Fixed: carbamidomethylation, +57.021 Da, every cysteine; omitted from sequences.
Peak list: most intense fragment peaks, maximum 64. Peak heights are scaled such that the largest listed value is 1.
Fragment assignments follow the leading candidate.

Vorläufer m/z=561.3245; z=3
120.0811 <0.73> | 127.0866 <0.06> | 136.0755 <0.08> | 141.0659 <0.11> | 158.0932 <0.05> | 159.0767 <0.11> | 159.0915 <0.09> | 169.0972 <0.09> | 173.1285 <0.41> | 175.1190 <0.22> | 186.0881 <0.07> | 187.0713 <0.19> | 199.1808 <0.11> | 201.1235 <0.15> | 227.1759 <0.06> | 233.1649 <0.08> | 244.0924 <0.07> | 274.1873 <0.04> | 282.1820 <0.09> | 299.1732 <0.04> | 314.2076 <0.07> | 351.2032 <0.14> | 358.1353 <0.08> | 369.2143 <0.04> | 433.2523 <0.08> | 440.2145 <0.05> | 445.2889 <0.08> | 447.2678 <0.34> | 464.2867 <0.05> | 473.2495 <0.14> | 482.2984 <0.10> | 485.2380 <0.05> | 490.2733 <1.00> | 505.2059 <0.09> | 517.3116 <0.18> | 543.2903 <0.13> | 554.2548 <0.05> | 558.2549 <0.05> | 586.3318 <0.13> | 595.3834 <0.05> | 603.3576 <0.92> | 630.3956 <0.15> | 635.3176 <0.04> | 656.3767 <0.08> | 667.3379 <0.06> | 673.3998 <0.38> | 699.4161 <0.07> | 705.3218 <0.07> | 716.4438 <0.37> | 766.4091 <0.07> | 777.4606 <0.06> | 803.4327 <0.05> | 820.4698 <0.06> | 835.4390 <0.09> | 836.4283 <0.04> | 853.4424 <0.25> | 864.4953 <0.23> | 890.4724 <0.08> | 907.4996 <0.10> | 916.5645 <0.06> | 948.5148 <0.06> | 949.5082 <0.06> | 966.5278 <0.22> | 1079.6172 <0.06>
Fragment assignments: y1-NH3 158.0932 | a2 159.0767 | int PA 169.0972 | int LS-CO 173.1285 | y1 175.1190 | int GQ 186.0881 | b2 187.0713 | int LL-CO 199.1808 | int LS 201.1235 | int LL 227.1759 | b3 244.0924 | int LPA 282.1820 | int GQL 299.1732 | int LSL 314.2076 | int PALS 369.2143 | y3 433.2523 | y4-NH3 473.2495 | int PALSL 482.2984 | b5 485.2380 | y4 490.2733 | y5-NH3 586.3318 | int PALSLL 595.3834 | y5 603.3576 | b7-H2O 635.3176 | y6-NH3 699.4161 | y6 716.4438 | b8 766.4091 | b9-H2O 835.4390 | b9 853.4424 | y8 916.5645 | b10-H2O 948.5148 | b10-NH3 949.5082 | b10 966.5278 | b11 1079.6172
Possible identities:
- GEGQLPALSLLIGSK(carb)R 0.90
Modifications: carbamylation on K15
Elemental formula: C73H128N22O23
Matched intensity: 60%
Bond coverage: 10 of 15
From protein: Chromosomal replication initiator protein DnaA (dnaA, Q9I7C5)
Residues: 67-82
Measured neutral mass: 1680.952 Da

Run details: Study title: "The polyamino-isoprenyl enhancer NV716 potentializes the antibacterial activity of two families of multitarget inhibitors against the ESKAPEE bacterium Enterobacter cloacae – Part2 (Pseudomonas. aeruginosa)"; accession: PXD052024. Derived from Pseudomonas aeruginosa BWHPSA046. Experimental condition: strain: PAO1; material: total cell lysate; extract: streptavidin enrichment of desthiobiotin-clicked proteins. The peptides come from proteins digested with trypsin. Mass spectrometer used: Q Exactive Plus. These are deconvoluted peaks, so an ion of higher charge, the precursor included, can appear at its 1+ m/z.